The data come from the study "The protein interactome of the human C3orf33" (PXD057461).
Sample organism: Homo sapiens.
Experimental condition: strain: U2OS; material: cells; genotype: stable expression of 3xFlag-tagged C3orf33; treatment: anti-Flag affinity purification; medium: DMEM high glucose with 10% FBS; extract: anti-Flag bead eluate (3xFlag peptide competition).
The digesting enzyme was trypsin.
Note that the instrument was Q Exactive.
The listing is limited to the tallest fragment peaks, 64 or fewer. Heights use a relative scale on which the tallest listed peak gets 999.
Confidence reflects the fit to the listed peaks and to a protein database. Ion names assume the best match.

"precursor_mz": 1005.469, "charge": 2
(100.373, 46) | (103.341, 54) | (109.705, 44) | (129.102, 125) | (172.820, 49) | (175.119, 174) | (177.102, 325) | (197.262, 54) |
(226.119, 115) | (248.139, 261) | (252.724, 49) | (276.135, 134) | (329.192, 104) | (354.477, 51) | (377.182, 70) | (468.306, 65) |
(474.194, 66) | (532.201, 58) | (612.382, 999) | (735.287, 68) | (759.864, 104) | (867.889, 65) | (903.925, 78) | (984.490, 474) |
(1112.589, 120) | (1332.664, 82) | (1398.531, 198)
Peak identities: y1 (175.119), a1 (177.102), int(PQ) (226.119), a2 (248.139), b2 (276.135), b3 (377.182), b4-H2O (474.194), y5 (612.382), b7 (735.287), y13++ (759.864), y8 (984.490), y9 (1112.589), y11 (1332.664)
Possible peptides: {"(cam)-FATDGEGYKPC(cam)DPQVIR": "likely"}
Measured neutral mass: 2008.923 Da